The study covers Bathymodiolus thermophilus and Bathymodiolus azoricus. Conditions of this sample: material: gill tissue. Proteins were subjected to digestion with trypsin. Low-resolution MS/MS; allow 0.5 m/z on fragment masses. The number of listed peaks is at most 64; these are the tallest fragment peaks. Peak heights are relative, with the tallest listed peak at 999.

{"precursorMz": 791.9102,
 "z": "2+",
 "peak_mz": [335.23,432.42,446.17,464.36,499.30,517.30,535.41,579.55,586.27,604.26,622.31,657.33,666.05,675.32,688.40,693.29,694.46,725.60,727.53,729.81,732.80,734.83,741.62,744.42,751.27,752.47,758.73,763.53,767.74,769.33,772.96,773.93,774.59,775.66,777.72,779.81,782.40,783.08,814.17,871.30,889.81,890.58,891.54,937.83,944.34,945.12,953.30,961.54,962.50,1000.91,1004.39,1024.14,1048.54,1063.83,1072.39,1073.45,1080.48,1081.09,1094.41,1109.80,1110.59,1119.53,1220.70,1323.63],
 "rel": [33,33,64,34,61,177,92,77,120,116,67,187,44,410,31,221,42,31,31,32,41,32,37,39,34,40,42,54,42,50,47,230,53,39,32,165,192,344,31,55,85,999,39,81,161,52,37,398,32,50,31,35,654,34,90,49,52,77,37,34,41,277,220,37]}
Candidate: FSGATASAPVDFTAIK
Est. probability: 99%
Modifications: none
Formula: C72H111N17O23
Calculated mass: 1581.8039 Da
Precursor error: +1.2 ppm
Backbone bonds with an ion: 8 of 15
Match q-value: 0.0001
Observed mass: 1581.806 Da
Order taken from the database: F1-A4, P9-D11, T13-A14, I15-K16
Annotated peaks: {"432.42": "y4", "579.55": "y5", "890.58": "y8", "961.54": "y9", "1048.54": "y10", "1119.53": "y11", "1220.70": "y12", "464.36": "b5", "535.41": "b6", "622.31": "b7", "693.29": "b8", "1004.39": "b11", "1323.63": "b14", "446.17": "b5-H2O", "517.30": "b6-H2O", "604.26": "b7-H2O", "335.23": "a4", "675.32": "b8-H2O or y14++", "783.08": "parent-H2O++", "891.54": "y8 isotope", "962.50": "y9 isotope"}